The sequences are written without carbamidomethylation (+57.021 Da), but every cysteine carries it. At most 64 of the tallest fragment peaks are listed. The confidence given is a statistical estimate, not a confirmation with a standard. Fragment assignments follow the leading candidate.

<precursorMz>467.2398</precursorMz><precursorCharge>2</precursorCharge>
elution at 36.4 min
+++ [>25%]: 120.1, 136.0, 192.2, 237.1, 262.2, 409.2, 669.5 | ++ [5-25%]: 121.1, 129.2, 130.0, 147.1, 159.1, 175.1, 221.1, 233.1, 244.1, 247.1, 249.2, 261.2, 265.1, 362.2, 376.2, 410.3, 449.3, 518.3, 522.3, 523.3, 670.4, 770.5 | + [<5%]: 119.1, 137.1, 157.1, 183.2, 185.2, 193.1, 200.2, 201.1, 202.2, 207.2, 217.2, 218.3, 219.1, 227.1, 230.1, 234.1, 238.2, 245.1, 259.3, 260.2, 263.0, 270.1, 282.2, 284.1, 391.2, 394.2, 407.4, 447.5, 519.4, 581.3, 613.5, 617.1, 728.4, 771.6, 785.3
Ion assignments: y_1 147.1; y_2 262.2; y_3 409.2; y_4 522.3; y_5 669.5; y_6 770.5; b_2 265.1; y_1-18 129.2; y_3-18 391.2; b_2-18 247.1; b_3-18 394.2; a_2 237.1; F immonium 120.1; y_3+i 410.3; y_5+i 670.4; y_6+i 771.6
Candidate sequences:
- YTFLFDK 99%
PTMs: none | Molecular formula: C47H64N8O12 | Calculated monoisotopic mass: 932.4644 Da | Explained intensity: 42% | Cleavages seen: 6 of 6 | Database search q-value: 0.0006 | Residues whose order the peaks leave open: none

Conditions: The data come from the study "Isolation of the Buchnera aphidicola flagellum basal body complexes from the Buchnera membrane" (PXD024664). Organism(s): Buchnera aphidicola str. APS (Acyrthosiphon pisum). Conditions of this sample: strain: APS (symbiont of Acyrthosiphon pisum); material: Buchnera cells isolated from pea aphids; host: Acyrthosiphon pisum line LSR1, 4th instar. The digestion used trypsin. These spectra were measured on Orbitrap Fusion. Fragment masses are of low resolution, good to about 0.5 m/z.